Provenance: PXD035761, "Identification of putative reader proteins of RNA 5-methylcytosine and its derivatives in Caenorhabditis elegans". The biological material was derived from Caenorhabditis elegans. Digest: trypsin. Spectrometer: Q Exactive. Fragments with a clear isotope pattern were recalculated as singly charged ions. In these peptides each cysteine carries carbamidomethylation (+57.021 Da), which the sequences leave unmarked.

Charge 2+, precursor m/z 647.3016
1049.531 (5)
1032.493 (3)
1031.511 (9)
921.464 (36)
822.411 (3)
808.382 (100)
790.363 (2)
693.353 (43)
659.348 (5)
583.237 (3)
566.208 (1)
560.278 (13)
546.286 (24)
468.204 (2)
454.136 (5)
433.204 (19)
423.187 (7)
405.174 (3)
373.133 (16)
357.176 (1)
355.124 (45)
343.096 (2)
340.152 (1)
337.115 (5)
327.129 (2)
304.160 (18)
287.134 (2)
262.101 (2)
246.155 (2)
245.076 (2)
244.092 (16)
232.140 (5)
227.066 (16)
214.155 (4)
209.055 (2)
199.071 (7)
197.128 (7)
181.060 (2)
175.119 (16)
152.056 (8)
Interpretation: EDQIDFLEER
Certainty: 0.99
Mods: none | Chemical formula: C55H84N14O22 | Calculated monoisotopic mass: 1292.5885 Da | Precursor error: +0.1 ppm | Share of listed intensity explained: 81% | Cleavages seen: 8 of 9 | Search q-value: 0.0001 | From protein: Heat shock protein 90 (hsp-90, Q18688)
Annotated peaks:
175.119 y1
227.066 b2-18
244.092 internal DQ
245.076 b2
287.134 y2-17
304.160 y2
355.124 b3-18
357.176 internal DQI
373.133 b3
433.204 y3
468.204 b4-18
546.286 y4
583.237 b5-18
693.353 y5
790.363 y6-18
808.382 y6
921.464 y7
1031.511 y8-18
1032.493 y8-17
1049.531 y8